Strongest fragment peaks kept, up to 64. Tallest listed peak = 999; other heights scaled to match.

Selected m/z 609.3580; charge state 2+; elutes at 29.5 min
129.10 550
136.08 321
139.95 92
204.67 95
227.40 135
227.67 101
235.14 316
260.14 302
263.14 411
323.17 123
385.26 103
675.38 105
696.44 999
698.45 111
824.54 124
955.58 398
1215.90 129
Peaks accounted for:
136.08	immonium Y
235.14	a2
260.14	internal-MK
263.14	b2
385.26	y3
696.44	y6
824.54	y7
955.58	y8
Rank 1: YVMKPTLPIR
Conf.: strong
Molecular formula: C57H96N14O13S; Calculated mass: 1216.7002 Da; Mass error: +1.0 ppm; Share of listed intensity explained: 67%; Bonds covered: 4 of 9; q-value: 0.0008; Order taken from the database: Y1-V2, P5-L7, P8-R10

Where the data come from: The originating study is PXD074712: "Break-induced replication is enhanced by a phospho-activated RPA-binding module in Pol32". The study's record names Escherichia coli and Saccharomyces cerevisiae. Sample conditions: material: recombinant Trx-Pol32 RBM (aa 248-264) fusion protein expressed in E. coli; treatment: in vitro kinase reaction with TAP-tagged Rim11. Protease for the digest: trypsin. Fragmentation by HCD; spectra measured on Orbitrap Exploris 480.